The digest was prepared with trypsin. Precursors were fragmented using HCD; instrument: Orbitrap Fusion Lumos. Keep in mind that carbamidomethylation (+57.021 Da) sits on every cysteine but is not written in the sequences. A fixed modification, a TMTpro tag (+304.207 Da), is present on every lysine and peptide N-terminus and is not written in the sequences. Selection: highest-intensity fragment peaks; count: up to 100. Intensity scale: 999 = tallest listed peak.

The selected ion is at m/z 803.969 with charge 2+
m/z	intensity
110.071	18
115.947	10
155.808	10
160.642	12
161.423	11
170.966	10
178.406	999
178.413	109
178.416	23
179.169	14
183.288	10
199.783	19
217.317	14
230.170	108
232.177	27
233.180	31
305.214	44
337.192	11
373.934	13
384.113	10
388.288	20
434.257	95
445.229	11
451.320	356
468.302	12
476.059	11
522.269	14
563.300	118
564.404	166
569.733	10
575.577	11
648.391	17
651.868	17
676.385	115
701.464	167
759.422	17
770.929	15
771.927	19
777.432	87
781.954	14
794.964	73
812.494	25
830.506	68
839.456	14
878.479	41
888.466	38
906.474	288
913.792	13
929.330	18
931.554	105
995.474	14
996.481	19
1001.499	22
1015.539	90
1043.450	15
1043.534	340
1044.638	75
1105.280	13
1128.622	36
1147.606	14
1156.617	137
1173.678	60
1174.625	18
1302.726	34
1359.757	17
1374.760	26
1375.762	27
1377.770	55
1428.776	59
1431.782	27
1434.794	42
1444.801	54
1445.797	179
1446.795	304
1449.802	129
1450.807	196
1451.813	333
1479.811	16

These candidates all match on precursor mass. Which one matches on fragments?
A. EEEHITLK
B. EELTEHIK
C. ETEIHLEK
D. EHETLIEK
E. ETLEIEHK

B. b and y ion matches: 9 for A, 15 for B, 6 for C, 4 for D and 7 for E.

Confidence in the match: very strong, 99%
Annotated peaks: 451.320: y1, 564.404: y2, 701.464: y3, 830.506: y4, 931.554: y5, 1044.638: y6, 1173.678: y7, 434.257: b1, 563.300: b2, 676.385: b3, 777.432: b4, 906.474: b5, 1043.534: b6, 522.269: b6 2+, 1156.617: b7, 812.494: y4-H2O, 759.422: b4-H2O, 888.466: b5-H2O, 648.391: a3, 878.479: a5, 1015.539: a6, 1128.622: a7, 794.964: prec-H2O 2+, 110.071: imm. H, 305.214: intact tag